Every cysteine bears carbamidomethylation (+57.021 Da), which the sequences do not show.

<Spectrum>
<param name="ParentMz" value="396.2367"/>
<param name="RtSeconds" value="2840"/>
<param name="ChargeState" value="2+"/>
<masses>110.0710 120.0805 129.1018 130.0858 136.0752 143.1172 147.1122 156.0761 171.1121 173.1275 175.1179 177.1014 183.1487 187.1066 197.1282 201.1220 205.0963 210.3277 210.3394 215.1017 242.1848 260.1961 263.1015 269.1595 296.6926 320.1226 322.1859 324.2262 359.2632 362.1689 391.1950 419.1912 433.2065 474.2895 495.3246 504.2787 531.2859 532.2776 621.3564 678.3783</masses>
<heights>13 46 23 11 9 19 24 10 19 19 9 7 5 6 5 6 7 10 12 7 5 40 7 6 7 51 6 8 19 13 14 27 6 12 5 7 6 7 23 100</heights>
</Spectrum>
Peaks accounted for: 147.1122 -> y(1) +K, 260.1961 -> y(2) +L, 359.2632 -> y(3) +V, 474.2895 -> y(4) +D, 621.3564 -> y(5) +F, 678.3783 -> y(6) +G, 171.1121 -> b(2) +LG, 433.2065 -> b(4) +FD, 532.2776 -> b(5) +V, 129.1018 -> y(1)-H2O, 130.0858 -> y(1)-NH3, 242.1848 -> y(2)-H2O, 143.1172 -> a(2), 504.2787 -> a(5), 177.1014 -> int GF-CO, 187.1066 -> int DV-CO, 205.0963 -> int GF, 215.1017 -> int DV, 263.1015 -> int FD, 320.1226 -> int GFD, 362.1689 -> int FDV, 419.1912 -> int GFDV, 120.0805 -> imm F
Candidate: LGFDVLK (99%)
Mods: none; Molecular formula: C38H62N8O10; Intensity explained: 76%; Precursor neutral mass: 790.459 Da; Cleavage: one end was not made by the enzyme; Order not shown by the fragments: none

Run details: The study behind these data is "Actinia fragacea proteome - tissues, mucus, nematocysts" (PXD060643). Sample organism: Actinia fragacea. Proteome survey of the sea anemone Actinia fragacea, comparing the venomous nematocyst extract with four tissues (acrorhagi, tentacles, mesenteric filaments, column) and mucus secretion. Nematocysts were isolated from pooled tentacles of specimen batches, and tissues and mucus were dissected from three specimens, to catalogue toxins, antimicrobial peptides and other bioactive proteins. The sample: extract: SDT buffer protein extract, trypsin digest. The enzyme used for digestion was trypsin. Peptides were fragmented with HCD and the spectra were recorded on Q Exactive HF.